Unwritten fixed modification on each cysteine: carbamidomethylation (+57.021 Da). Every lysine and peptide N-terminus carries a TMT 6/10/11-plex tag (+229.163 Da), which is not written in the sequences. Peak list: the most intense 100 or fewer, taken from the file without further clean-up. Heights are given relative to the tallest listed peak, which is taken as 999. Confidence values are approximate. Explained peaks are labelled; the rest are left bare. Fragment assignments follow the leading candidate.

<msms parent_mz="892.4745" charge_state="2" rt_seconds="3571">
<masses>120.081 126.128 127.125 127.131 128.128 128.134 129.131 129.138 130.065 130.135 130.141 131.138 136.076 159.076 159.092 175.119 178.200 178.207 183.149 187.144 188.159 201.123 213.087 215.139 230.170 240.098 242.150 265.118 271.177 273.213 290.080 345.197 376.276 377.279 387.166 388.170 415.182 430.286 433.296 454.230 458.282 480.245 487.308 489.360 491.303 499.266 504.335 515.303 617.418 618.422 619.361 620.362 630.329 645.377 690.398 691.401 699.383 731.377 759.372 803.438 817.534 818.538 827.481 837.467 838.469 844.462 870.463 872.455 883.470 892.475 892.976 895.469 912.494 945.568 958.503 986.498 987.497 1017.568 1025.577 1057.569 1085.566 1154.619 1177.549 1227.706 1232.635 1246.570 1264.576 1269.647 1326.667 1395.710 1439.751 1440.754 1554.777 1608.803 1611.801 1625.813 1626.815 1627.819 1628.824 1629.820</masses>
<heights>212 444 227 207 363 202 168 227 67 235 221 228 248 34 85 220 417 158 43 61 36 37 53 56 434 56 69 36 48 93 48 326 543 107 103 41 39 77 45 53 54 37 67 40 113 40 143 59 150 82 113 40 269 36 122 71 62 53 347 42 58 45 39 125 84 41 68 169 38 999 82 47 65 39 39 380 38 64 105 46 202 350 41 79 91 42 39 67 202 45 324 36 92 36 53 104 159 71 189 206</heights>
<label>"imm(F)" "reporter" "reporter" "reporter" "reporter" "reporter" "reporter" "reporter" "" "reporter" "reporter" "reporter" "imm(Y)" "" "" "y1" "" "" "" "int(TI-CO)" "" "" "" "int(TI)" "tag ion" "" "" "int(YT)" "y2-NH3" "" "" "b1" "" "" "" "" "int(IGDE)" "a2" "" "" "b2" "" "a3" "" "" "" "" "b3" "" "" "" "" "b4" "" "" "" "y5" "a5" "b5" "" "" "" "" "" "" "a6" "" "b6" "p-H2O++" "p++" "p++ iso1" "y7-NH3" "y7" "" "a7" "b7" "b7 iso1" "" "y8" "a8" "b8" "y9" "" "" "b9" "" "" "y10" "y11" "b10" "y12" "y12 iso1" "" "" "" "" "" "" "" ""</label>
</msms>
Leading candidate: DIGDEINVFYTIR
Probability: 99%
Also possible: none found
Chemical formula: C78[13C]4H127N18[15N]O25
Mass error: -0.6 ppm
Intensity explained: 64%
Cleavages seen: 11 of 12
Neutral mass: 1782.934 Da

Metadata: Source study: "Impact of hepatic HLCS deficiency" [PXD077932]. Species sampled: Mus musculus. Sample conditions: run type: fraction series; material: liver; genotype: Hlcs floxed; time: 24 h fasted; tmt mix: eGFP-injected control and iCre-injected Hlcs liver knockout; fraction: 1. For digestion, trypsin was used. Instrument = Orbitrap Fusion Lumos; fragmentation = HCD.